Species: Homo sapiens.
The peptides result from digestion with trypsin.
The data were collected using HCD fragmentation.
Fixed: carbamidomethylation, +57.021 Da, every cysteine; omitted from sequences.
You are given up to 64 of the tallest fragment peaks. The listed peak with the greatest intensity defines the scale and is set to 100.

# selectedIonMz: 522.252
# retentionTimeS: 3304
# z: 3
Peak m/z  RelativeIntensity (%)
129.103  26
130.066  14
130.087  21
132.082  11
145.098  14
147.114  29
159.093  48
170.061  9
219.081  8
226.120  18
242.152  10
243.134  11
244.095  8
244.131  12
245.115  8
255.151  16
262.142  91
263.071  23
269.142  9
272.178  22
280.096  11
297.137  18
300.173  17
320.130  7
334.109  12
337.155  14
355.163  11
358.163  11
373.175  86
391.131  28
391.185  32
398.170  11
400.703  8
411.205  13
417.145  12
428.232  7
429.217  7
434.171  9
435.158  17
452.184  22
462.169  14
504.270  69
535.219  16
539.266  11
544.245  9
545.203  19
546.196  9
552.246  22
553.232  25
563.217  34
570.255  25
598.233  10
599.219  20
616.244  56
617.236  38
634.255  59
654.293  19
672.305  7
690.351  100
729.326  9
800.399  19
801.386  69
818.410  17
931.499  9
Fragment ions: 129.10: y(1)-H2O, 130.09: y(1)-NH3, 145.10: a(2), 147.11: y(1), 159.09: imm(W), 219.08: int. AM(ox), 242.15: int. LQ, 243.13: int. LE, 244.10: int. DQ, 244.13: y(2)-H2O, 245.12: y(2)-NH3, 262.14: y(2), 263.07: int. M(ox)D, 272.18: int. WL-CO, 300.17: int. WL, 320.13: b(3), 334.11: int. AM(ox)D, 358.16: int. LED, 373.18: y(3)-H2O, 391.13: int. M(ox)DQ, 391.19: y(3), 400.70: y(6)-H2O^2, 411.21: int. WLE-H2O, 417.15: b(4)-H2O, 428.23: int. LQW, 429.22: int. WLE, 435.16: b(4), 462.17: int. AM(ox)DQ, 504.27: y(4), 535.22: a(5), 544.25: int. WLED, 545.20: b(5)-H2O, 546.20: b(5)-NH3, 563.22: b(5), 570.26: b(6)-CH4SO, 616.24: b(6)-H2O, 634.26: b(6), 690.35: y(5), 729.33: b(7)-H2O, 800.40: y(6)-H2O, 801.39: y(6)-NH3, 818.41: y(6), 931.50: y(7)
ID: TAM(ox)DQALQWLEDK
P(correct): 99%
Competing matches: nothing close
Matched intensity: 78%
Cleavages seen: 10 of 12
Order not shown by the fragments: T1-M3